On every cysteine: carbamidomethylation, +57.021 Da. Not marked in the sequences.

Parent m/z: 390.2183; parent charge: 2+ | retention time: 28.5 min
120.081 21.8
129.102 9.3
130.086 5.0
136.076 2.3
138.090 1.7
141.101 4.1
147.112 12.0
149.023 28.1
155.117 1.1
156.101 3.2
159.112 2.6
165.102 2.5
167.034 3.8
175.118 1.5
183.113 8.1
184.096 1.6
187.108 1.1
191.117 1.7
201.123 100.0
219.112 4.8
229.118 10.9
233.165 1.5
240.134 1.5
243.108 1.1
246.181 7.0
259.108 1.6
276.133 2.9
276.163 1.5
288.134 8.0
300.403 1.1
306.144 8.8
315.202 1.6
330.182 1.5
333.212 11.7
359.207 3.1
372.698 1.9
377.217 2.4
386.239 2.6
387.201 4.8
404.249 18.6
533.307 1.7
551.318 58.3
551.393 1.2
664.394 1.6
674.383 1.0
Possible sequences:
  DLFASVK [99%]
Molecular formula: C36H58N8O11
Calculated monoisotopic mass: 778.4225 Da
Matched intensity: 77%
Cleavages seen: 5 of 6
Species: Arabidopsis thaliana
Precursor neutral mass: 778.422 Da
Order not fixed by the main ion series: D1-L2
Identified fragments:
mz,ion
120.081,imm(F)
129.102,y1-H2O
130.086,y1-NH3
147.112,y1
159.112,internal-SV-CO
187.108,internal-SV
191.117,internal-FA-CO
201.123,a2
219.112,internal-FA
229.118,b2
246.181,y2
276.163,y5 2+
288.134,internal-FAS-H2O
306.144,internal-FAS
315.202,y3-H2O
333.212,y3
386.239,y4-H2O
404.249,y4
533.307,y5-H2O
551.318,y5

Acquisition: Sample: Arabidopsis thaliana. Recorded for this sample: strain: Col-0; genotype: wild type; material: thylakoid stroma lamellae fraction. Protein digestion was performed with trypsin. Spectra were recorded on Q Exactive using HCD fragmentation.